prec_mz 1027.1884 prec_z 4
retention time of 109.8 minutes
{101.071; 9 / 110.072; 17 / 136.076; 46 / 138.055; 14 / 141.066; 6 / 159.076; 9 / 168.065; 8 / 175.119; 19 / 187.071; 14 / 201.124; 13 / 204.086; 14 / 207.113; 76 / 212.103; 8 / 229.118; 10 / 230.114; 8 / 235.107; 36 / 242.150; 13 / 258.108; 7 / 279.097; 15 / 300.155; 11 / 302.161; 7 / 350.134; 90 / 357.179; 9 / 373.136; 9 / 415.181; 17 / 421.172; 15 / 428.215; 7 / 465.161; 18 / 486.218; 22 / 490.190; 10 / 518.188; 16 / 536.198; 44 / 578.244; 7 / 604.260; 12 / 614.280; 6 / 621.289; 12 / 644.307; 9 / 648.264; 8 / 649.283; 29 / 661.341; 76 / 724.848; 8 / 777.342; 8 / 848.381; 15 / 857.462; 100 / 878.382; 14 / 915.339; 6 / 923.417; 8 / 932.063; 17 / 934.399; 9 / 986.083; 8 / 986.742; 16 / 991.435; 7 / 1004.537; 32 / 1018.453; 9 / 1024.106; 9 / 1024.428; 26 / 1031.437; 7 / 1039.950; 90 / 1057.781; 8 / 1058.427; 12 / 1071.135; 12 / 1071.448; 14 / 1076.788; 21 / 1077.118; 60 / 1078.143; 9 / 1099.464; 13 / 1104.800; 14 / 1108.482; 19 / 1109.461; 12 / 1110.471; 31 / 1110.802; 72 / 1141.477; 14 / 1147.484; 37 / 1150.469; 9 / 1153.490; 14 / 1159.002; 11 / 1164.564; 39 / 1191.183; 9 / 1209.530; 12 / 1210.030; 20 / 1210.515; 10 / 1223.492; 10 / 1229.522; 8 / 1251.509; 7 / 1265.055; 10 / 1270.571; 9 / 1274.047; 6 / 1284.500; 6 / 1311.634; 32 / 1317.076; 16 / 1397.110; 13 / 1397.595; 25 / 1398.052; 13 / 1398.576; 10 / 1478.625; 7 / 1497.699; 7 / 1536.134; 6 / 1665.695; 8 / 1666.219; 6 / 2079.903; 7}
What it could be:
#1 AYDADLQTGTNYC[Carbamidomethyl]SQTTHPNGDC[Carbamidomethyl]SHFC[Carbamidomethyl]FPVPNFQR, 99%
Elemental formula: C175H249N51O59S3
Mass error: +0.8 ppm
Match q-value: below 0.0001
Protein: Low-density lipoprotein receptor-related protein 2 (Lrp2, A2ARV4)
Residues: 961-995
Peak identities:
857.462	y7
350.134	b3
1039.950	y17^2
207.113	a2
661.341	y5
1110.802	y28^3 isotope
1077.118	y27^3 isotope
136.076	imm(Y)
536.198	b5
1164.564	y9
235.107	b2
1004.537	y8
1311.634	y10
1110.471	y28^3
649.283	b6
1076.788	y27^3
1210.030	y20^2 isotope
1108.482	y18^2
175.119	y1
465.161	int YDAD
415.181	int DADL
110.072	imm(H)
1317.076	y22^2
518.188	b5-H2O
279.097	int YD
848.381	y13^2
421.172	b4
878.382	b8
187.071	int DA
242.150	int LQ
1398.052	b25^2
201.124	int DL-CO
604.260	y14^3
1209.530	y20^2
621.289	a6
300.155	int ADL
1159.002	y19^2
1265.055	y21-NH3^2
229.118	int DL
357.179	int DLQ
101.071	imm(Q)
1024.106	y25^3
1018.453	b10-H2O
159.076	int TG
934.399	y15^2
777.342	b7
986.083	y24^3
724.848	y11^2
1057.781	y26^3
230.114	int QT
212.103	int PN
991.435	y16^2
1031.437	y17-NH3^2
428.215	int ADLQ
1478.625	y24^2
141.066	int TG-H2O

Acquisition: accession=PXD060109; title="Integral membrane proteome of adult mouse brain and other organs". Organism of origin: Mus musculus. Recorded for this sample: genotype: wild type; material: kidney; extract: integral membrane fraction (carbonate-extracted); time: adult. Digestion was done with trypsin.